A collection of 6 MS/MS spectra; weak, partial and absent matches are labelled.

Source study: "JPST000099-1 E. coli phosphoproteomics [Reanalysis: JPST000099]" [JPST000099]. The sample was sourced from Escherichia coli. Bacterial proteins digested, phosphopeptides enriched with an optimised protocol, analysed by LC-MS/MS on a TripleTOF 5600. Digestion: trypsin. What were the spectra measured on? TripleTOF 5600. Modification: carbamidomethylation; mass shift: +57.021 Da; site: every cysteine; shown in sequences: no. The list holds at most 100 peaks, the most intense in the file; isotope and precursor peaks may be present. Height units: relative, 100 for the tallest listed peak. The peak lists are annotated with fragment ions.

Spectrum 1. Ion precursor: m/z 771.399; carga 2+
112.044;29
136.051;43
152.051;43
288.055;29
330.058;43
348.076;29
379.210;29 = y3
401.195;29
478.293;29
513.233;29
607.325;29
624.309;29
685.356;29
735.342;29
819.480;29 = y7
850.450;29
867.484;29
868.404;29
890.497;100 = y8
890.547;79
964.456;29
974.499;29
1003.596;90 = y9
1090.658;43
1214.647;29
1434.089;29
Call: LGS(+79.97)NSLAELVVFGR (confidence 50%); or LGSNS(+79.97)LAELVVFGR (confidence 35%)
Same sequence; the site is what is uncertain.
Taxon: Escherichia coli; Observed mass: 1540.783 Da

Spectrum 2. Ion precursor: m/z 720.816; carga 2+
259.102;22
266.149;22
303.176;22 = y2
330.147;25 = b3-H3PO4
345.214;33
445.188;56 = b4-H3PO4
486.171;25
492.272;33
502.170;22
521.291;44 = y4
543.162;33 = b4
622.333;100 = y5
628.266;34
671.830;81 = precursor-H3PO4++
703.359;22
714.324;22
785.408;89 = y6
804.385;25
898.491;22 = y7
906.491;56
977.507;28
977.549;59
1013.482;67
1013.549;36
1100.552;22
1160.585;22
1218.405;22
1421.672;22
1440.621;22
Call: S(+79.97)LM(+15.99)DLYTFAQR (confidence 99%)
Explained intensity: 43%; Cleavages seen: 5 of 10; Taxon: Escherichia coli; Observed mass: 1439.617 Da

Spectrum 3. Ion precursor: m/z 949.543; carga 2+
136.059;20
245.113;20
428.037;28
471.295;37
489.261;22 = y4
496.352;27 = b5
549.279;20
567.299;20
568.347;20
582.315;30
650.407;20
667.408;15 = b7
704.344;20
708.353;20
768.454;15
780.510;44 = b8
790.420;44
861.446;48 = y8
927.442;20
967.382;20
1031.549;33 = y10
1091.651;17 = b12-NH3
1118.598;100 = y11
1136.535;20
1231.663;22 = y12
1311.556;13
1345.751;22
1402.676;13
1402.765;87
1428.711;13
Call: ILVAVGNISGIASVDDQVK (confidence 90%)
Explained intensity: 39%; Cleavages seen: 6 of 18; Taxon: Escherichia coli; Observed mass: 1897.071 Da

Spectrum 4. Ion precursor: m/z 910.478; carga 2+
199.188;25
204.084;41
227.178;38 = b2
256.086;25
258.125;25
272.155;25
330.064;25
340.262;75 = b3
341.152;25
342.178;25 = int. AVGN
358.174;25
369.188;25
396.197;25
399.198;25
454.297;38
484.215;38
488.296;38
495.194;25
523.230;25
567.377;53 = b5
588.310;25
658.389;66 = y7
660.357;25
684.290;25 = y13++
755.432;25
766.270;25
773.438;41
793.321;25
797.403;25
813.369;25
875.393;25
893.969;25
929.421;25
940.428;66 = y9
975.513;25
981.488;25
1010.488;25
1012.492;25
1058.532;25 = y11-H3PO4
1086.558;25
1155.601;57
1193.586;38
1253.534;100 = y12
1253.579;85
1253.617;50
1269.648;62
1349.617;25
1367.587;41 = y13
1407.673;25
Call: ILLINPTDS(+79.97)DAVGNAVK (confidence 75%); or ILLINPT(+79.97)DSDAVGNAVK (confidence 15%)
Same sequence; the site is what is uncertain.
Taxon: Escherichia coli; Observed mass: 1818.941 Da

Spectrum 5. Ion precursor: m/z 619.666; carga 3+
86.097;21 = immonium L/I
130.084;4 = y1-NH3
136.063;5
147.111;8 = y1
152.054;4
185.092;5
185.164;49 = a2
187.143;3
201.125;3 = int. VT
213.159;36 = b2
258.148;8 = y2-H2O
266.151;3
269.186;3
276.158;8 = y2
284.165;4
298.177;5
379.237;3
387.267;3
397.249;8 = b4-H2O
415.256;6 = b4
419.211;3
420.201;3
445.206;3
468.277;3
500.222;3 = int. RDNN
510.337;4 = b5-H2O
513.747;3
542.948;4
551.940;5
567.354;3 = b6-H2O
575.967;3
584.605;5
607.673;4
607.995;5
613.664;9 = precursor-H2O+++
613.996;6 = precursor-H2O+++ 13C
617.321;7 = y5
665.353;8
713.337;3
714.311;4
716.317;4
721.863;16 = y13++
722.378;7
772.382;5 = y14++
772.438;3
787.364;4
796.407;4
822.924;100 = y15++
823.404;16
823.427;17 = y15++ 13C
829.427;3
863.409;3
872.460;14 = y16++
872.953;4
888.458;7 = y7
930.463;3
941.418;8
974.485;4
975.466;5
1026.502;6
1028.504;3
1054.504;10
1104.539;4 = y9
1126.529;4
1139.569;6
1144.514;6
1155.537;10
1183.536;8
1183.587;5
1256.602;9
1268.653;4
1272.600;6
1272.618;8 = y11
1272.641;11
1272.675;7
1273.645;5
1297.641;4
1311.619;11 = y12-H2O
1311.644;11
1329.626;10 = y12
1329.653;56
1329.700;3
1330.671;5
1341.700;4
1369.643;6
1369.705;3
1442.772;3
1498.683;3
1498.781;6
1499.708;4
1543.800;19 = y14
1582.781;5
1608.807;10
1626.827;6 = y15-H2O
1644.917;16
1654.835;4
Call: IVTTLGPATDRDNNLEK (confidence 99%)
Explained intensity: 49%; Cleavages seen: 11 of 16; Taxon: Escherichia coli; Observed mass: 1855.976 Da

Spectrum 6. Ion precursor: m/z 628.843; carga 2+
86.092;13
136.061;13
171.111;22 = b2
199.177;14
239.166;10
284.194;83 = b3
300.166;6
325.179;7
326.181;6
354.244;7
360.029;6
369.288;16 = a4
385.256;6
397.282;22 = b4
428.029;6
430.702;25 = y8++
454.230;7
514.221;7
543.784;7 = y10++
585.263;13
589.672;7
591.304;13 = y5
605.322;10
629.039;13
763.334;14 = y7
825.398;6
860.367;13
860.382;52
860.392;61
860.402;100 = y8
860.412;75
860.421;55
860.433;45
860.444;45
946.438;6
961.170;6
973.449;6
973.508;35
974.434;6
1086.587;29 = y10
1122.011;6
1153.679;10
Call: AVLLPGDLSDEK (confidence 90%)
Explained intensity: 36%; Cleavages seen: 5 of 11; Taxon: Escherichia coli; Observed mass: 1255.671 Da